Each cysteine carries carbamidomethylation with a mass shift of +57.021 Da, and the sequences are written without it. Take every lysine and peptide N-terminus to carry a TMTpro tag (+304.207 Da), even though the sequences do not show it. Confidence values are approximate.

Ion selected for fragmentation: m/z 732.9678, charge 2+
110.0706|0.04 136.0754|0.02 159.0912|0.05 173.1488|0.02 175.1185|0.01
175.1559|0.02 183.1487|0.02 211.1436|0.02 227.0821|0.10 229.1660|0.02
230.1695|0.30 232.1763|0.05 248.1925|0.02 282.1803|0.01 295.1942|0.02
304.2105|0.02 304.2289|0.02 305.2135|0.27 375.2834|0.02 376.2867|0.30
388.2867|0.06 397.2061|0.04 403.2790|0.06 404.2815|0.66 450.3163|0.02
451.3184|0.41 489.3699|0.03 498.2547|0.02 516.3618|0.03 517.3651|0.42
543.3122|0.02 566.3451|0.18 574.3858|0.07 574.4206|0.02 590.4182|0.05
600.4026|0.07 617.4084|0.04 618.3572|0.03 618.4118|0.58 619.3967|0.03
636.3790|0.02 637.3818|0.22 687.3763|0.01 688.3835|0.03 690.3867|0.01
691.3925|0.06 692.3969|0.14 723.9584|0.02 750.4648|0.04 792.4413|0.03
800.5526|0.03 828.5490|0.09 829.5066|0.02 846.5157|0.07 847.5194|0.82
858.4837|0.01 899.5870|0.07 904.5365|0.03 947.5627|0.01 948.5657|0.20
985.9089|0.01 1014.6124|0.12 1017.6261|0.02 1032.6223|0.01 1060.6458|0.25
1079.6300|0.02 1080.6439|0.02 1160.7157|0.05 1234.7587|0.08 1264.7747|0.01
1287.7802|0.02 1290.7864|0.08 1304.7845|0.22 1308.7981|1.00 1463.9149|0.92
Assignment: VLTPLADK, probability 0.50; VITPLADK, probability 0.50
The I/L forms fit the peaks equally well.
Precursor neutral mass: 1463.921 Da
Labelled peaks for the first candidate: 183.1487 int. PL-CO, 211.1436 int. PL, 282.1803 int. PLA, 305.2135 tag ion, 376.2867 a1, 397.2061 int. PLAD, 404.2815 b1, 451.3184 y1, 489.3699 a2, 517.3651 b2, 566.3451 y2, 590.4182 a3, 600.4026 b3-H2O, 618.4118 b3, 637.3818 y3, 723.9584 p-H2O²⁺, 750.4648 y4, 800.5526 a5, 828.5490 b5, 829.5066 y5-H2O, 847.5194 y5, 899.5870 b6, 948.5657 y6, 1014.6124 b7

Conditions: Protease for the digest: trypsin. The spectra were recorded on Orbitrap Exploris 480. The software merged each recognised isotope cluster into one peak at charge 1.